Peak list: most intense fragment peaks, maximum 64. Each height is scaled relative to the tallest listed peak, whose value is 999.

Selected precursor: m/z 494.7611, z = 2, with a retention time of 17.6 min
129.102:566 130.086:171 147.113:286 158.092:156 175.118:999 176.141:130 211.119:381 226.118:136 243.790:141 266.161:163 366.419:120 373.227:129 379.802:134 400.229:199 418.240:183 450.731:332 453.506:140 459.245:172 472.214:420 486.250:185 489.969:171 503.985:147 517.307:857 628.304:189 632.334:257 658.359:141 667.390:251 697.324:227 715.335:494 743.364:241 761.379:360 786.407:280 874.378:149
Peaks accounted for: 158.092 y1-NH3, 175.118 y1, 211.119 b2-NH3, 400.229 y4-H2O, 418.240 y4, 450.731 y8-NH3++, 459.245 y8++, 472.214 b4, 486.250 precursor-NH3++, 517.307 y5, 628.304 b6, 632.334 y6, 697.324 b7-H2O, 715.335 b7, 743.364 y7-H2O, 761.379 y7
Match: AREDVGSVR [0.99]
Formula: C39H69N15O15
Mass error: -2.1 ppm
Intensity explained: 63%
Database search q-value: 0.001
Measured neutral mass: 987.508 Da
Order taken from the database: none

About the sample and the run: Taxon: Marchantia polymorpha. Peptides were produced with trypsin as the protease. These are HCD spectra acquired on Orbitrap Exploris 480.